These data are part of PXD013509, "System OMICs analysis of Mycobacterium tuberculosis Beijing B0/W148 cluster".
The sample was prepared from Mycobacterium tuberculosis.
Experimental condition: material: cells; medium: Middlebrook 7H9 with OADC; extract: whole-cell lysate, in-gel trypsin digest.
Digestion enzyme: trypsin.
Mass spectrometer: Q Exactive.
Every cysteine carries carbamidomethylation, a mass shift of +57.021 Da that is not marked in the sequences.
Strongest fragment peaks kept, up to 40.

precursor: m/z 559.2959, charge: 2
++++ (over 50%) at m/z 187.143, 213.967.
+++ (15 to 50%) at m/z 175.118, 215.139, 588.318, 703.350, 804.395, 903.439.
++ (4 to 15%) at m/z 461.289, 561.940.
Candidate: TLVTDEAAAAR (prob. 99%)
Formula: C46H80N14O18
Calculated monoisotopic mass: 1116.5775 Da
Error: -0.2 ppm
Matched intensity: 70%
Cleavages seen: 5 of 10
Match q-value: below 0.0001
Neutral mass: 1116.577 Da
Order not fixed by the main ion series: T1-L2, E6-A10
Matched peaks:
175.12 → y1
588.32 → y6
703.35 → y7
804.40 → y8
903.44 → y9
215.14 → b2
187.14 → a2